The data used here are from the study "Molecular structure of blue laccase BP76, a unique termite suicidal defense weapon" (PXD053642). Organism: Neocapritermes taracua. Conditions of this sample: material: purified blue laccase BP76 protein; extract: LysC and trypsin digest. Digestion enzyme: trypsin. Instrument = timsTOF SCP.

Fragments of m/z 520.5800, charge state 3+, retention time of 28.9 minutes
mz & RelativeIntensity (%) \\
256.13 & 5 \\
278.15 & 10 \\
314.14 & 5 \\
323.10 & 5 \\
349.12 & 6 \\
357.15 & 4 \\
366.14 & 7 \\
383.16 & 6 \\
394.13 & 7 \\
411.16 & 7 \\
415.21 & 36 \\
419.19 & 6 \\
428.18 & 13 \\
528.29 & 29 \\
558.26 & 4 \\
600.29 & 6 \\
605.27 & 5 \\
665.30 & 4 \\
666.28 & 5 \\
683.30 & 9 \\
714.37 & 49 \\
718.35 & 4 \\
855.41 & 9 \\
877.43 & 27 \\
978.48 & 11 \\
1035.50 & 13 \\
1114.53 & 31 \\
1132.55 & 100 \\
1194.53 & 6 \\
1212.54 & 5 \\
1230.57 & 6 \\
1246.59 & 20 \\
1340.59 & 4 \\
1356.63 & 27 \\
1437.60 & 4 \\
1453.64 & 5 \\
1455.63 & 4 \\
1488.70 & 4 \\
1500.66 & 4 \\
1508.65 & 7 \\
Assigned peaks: y2 +MK = 278.15, y3 +H = 415.21, y4 +I = 528.29, y5 +W = 714.37, y6 +Y = 877.43, y7 +T = 978.48, y8 +G = 1035.50, y9 +P = 1132.55, y10 +N = 1246.59, y12 +NQ = 1488.70, b3 +ANQ = 314.14, b4 +N = 428.18, b7 +PGT = 683.30, y9-H2O = 1114.53, y9-NH3^2+ = 558.26, y11-H2O = 1356.63, b4-NH3 = 411.16, b7-H2O = 665.30, b7-NH3 = 666.28, internal PGT = 256.13, internal NQN = 357.15, internal PGTY = 419.19, internal YWIH = 600.29, internal PGTYW = 605.27, internal PGTYWI = 718.35
What it could be:
- ANQNPGTYWIHMK - firm, 99%
Monoisotopic mass: 1558.7351 Da
Precursor error: -10.8 ppm
Explained intensity: 84%
Bonds covered: 10 of 12
From protein: Laccase BP76 (A0A0S3AND7)
Location: 338-350
Neutral mass: 1558.718 Da
Peptide ends: one end was not made by the enzyme